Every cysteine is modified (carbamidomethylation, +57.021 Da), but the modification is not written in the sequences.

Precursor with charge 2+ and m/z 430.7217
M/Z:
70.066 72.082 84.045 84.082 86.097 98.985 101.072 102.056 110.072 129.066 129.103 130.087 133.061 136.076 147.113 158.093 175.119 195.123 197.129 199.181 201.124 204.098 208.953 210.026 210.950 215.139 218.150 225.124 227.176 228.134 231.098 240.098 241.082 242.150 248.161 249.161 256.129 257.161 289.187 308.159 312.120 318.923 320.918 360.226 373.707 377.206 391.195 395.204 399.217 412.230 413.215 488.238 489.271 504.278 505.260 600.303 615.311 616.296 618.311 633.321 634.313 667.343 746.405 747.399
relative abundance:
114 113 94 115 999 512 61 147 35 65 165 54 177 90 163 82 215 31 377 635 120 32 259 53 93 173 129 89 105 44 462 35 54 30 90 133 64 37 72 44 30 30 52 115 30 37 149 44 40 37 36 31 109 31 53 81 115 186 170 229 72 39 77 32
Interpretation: EIEEAAAK (prob. 99%)
Theoretical neutral mass: 859.4287 Da | Share of listed intensity explained: 34% | From protein: Eukaryotic translation initiation factor 3 subunit A (RPG1, P38249) | Position in protein: 859-866 | Organism: Saccharomyces cerevisiae | Precursor neutral mass: 859.429 Da | Order taken from the database: E1-I2
Fragment assignments: Imm-E-H2O at 84.05, Imm-K-NH3 at 84.08, Imm-L/I at 86.10, a1 at 102.06, y1-H2O at 129.10, y1-NH3 at 130.09, y1 at 147.11, y2-NH3 at 201.12, a2 at 215.14, y2 at 218.15, b2-H2O at 225.12, y3 at 289.19, y4 at 360.23, y5 at 489.27, y6-H2O at 600.30, y6 at 618.31
Likely co-fragmented peptide: LIQQETK [z=2] - b2 at 227.18, y2 at 248.16, y3 at 377.21, y4 at 505.26, y5 at 633.32, y6 at 746.41

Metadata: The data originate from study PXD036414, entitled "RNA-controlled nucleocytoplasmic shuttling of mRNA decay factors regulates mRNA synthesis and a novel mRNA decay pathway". The material is from Saccharomyces cerevisiae. Conditions of this sample: treatment: anti-FLAG pull-down (bait Xrn1-FLAG); extract: SDS-PAGE in-gel tryptic digest. The digesting enzyme was trypsin. The peptide ions were fragmented by HCD; the mass spectrometer was Q Exactive.